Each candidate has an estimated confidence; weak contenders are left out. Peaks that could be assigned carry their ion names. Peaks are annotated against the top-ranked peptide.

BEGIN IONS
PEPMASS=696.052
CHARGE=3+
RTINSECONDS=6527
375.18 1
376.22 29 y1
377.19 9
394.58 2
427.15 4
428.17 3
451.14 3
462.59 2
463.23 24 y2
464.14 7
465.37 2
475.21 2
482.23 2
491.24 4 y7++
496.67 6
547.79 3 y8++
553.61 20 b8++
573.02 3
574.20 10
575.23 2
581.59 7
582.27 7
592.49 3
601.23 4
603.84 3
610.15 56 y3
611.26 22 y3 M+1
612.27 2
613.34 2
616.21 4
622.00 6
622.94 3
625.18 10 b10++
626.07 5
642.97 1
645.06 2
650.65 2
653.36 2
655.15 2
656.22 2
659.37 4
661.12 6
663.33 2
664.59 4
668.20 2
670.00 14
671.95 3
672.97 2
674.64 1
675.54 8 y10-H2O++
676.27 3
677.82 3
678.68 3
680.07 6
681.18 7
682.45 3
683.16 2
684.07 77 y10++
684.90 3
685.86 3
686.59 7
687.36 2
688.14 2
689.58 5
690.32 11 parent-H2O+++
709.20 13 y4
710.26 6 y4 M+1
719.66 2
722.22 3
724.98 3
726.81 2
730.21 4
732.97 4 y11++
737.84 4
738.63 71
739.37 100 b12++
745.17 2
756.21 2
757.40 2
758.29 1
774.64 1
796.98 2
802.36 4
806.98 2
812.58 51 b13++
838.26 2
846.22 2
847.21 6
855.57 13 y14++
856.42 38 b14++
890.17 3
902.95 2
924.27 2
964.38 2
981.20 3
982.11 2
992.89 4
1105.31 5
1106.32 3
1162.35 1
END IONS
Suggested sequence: (tmt)-FSSAPC(cam)LLGSQVFSK(tmt) - 99%
Modifications: a TMT 6/10/11-plex tag on the N-terminus, carbamidomethylation on C6 and a TMT 6/10/11-plex tag on K15; Theoretical neutral mass: 2085.1334 Da; Backbone bonds with an ion: 10 of 14; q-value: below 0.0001

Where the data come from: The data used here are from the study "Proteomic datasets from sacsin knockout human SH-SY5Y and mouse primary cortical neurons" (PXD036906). The sample derives from Mus musculus. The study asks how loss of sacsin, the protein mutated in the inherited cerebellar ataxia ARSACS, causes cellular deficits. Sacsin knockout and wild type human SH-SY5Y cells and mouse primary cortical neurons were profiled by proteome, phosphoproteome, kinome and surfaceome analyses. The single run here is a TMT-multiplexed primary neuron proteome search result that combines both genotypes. The proteins had been digested by trypsin. Ion dissociation was performed by CID. Expect fragment mass errors of up to 0.5 m/z.